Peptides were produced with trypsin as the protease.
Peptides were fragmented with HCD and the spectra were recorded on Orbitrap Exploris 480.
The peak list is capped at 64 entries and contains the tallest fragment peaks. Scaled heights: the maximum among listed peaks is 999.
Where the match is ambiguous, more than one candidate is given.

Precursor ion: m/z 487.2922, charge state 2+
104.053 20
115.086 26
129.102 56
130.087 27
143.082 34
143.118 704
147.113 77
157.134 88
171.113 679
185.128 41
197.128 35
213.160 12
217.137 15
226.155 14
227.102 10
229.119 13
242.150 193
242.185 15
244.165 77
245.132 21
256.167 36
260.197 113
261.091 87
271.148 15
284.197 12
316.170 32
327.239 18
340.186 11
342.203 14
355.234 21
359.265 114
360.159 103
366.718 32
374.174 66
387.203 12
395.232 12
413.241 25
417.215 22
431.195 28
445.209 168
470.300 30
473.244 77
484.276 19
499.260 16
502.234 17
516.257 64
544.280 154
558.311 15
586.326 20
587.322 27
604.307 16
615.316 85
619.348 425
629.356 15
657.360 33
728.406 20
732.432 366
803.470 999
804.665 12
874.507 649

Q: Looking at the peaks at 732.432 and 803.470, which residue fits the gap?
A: The gap amounts to 71.038; the matching residue is alanine (A) at residue mass 71.037.

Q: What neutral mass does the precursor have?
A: 972.570 Da; that is (m/z − 1.00728) times 2.

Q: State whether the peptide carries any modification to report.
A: No, none to report.

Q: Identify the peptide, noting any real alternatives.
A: VAALMEVLK (very high)

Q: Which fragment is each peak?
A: 147.113 (y1) | 260.197 (y2) | 359.265 (y3) | 619.348 (y5) | 732.432 (y6) | 366.718 (y6(2+)) | 803.470 (y7) | 874.507 (y8) | 171.113 (b2) | 242.150 (b3) | 355.234 (b4) | 615.316 (b6) | 129.102 (y1-H2O) | 130.087 (y1-NH3) | 242.185 (y2-H2O) | 470.300 (y4-H2O) | 143.118 (a2) | 327.239 (a4) | 587.322 (a6) | 115.086 (int(AA-CO)) | 143.082 (int(AA)) | 157.134 (int(AL-CO)) | 185.128 (int(AL)) | 213.160 (int(VL)) | 217.137 (int(LM-CO)) | 229.119 (int(EV)) | 245.132 (int(LM)) | 256.167 (int(AAL)) | 261.091 (int(ME)) | 316.170 (int(ALM)) | 342.203 (int(EVL)) | 360.159 (int(MEV)) | 374.174 (int(LME)) | 445.209 (int(ALME)) | 473.244 (int(LMEV)) | 104.053 (Imm-M)

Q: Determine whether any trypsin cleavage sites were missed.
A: No missed cleavages.

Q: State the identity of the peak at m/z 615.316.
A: m/z 615.316 is labelled b6, which refers to the first 6 residues (VAALME), charge 1+.